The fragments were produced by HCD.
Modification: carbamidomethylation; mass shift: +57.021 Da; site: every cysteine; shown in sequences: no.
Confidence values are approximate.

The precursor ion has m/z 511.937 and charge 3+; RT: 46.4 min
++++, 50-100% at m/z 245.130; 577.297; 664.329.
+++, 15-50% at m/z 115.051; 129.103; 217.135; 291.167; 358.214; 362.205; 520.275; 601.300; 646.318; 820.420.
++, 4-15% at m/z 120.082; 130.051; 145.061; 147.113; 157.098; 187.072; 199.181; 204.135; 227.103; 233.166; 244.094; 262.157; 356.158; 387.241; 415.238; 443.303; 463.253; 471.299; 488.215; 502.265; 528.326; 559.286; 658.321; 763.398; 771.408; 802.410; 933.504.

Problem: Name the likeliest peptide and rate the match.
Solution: GGEPFLIGVSGGTASGK
Assignment confidence: high

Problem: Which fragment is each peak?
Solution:
mz,ion
147.113,y1
204.135,y2
291.167,y3
362.205,y4
463.253,y5
520.275,y6
577.297,y7
664.329,y8
763.398,y9
820.420,y10
933.504,y11
115.051,b2
244.094,b3
488.215,b5
601.300,b6
771.408,b8
129.103,y1-H2O
502.265,y6-H2O
559.286,y7-H2O
646.318,y8-H2O
802.410,y10-H2O
145.061,int SG
157.098,int GV
187.072,int GE
217.135,int PF-CO
227.103,int EP
245.130,int PF
358.214,int PFL
471.299,int PFLI
120.082,imm(F)

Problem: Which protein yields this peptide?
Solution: Uridine-cytidine kinase 2 (UCK2, Q9BZX2), residues 17 to 33.

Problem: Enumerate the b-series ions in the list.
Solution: b2, b3, b5, b6 and b8.